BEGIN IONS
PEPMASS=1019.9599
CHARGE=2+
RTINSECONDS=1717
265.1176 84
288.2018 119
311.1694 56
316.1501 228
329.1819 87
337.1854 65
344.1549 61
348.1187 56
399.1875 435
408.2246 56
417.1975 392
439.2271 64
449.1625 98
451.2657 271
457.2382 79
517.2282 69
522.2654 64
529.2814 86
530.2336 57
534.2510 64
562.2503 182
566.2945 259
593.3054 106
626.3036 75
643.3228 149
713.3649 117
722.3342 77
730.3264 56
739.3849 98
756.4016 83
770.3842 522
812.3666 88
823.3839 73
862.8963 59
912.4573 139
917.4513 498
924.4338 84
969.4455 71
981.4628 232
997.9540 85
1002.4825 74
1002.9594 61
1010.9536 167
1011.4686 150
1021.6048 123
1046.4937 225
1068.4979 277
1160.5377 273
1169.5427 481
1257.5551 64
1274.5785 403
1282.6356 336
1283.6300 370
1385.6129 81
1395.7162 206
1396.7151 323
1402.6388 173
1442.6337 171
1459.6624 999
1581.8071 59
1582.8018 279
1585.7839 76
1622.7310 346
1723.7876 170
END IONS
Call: SDITYGQNNEFGFDYLR
Probability: 99%
Modifications: none
Chemical formula: C91H127N23O31
Error: -0.8 ppm
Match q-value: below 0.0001
Protein match: Protein translocase subunit SecA (secA, Q1D1H8)
Position in protein: 172-188
Taxon: Myxococcus xanthus
Precursor neutral mass: 2037.905 Da
Order taken from the database: S1-I3, L16-R17
Peak identities:
- 265.1176: internal TY
- 288.2018: y2
- 316.1501: b3
- 399.1875: b4-18
- 417.1975: b4
- 451.2657: y3
- 562.2503: b5-18
- 566.2945: y4
- 713.3649: y5
- 730.3264: y12^2
- 770.3842: y6
- 917.4513: y7
- 1010.9536: p-18^2
- 1046.4937: y8
- 1160.5377: y9
- 1257.5551: y10-17
- 1274.5785: y10
- 1385.6129: y11-17
- 1402.6388: y11
- 1442.6337: y12-17
- 1459.6624: y12
- 1622.7310: y13

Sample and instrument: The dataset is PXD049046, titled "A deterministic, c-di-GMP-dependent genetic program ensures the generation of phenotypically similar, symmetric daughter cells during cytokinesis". The sample comes from Myxococcus xanthus. The sample: material: cells; treatment: biotin 100 µM and cephalexin 35 µg/ml; time: 4 h; medium: 1% CTT liquid medium; extract: streptavidin enrichment of biotinylated proteins, on-bead tryptic digest. Digestion: trypsin. Precursors were fragmented using HCD; instrument: Orbitrap Exploris 480.